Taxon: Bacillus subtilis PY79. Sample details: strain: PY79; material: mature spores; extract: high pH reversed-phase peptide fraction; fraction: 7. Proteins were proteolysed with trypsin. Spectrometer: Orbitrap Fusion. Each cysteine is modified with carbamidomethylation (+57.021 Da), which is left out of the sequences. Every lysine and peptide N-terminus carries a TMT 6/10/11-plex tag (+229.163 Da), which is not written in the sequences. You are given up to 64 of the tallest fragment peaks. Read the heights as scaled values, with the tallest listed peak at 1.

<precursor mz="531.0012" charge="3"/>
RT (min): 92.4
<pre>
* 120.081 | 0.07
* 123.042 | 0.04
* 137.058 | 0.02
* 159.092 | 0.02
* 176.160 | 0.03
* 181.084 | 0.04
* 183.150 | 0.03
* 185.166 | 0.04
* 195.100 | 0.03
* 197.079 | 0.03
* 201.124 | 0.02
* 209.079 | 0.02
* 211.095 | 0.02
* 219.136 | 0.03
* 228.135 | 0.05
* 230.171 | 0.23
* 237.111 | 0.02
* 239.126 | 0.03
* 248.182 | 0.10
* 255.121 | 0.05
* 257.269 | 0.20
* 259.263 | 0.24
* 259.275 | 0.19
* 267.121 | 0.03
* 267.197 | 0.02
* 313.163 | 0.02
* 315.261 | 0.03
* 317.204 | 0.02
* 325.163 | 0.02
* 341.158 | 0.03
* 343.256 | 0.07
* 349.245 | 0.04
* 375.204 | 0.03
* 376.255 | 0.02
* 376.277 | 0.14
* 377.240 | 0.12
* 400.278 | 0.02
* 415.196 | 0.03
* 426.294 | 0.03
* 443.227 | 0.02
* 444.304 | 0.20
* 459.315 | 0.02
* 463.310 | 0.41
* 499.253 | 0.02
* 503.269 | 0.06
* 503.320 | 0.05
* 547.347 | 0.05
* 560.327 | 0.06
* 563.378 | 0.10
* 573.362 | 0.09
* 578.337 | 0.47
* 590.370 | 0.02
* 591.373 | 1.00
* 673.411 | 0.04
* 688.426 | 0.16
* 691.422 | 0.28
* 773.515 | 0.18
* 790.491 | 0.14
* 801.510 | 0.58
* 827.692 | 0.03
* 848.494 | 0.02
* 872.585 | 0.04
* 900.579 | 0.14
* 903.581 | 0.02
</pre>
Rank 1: LTFPIVLDSK [confident, 99%]
Modifications: only the fixed ones | Theoretical neutral mass: 1589.9798 Da | Cleavages seen: 9 of 9 | Protein's organism: Bacillus subtilis | Precursor neutral mass: 1589.982 Da | Residues whose order the peaks leave open: none
Marked peaks:
120.081 → immonium F
230.171 → cleaved tag
315.261 → a1
343.256 → b1
376.277 → y1
426.294 → b2-18
444.304 → b2
463.310 → y2
560.327 → y3-18
563.378 → a3
573.362 → b3-18
578.337 → y3
591.373 → b3
673.411 → y4-18
688.426 → b4
691.422 → y4
773.515 → a5
790.491 → y5
801.510 → b5
872.585 → a6
900.579 → b6
903.581 → y6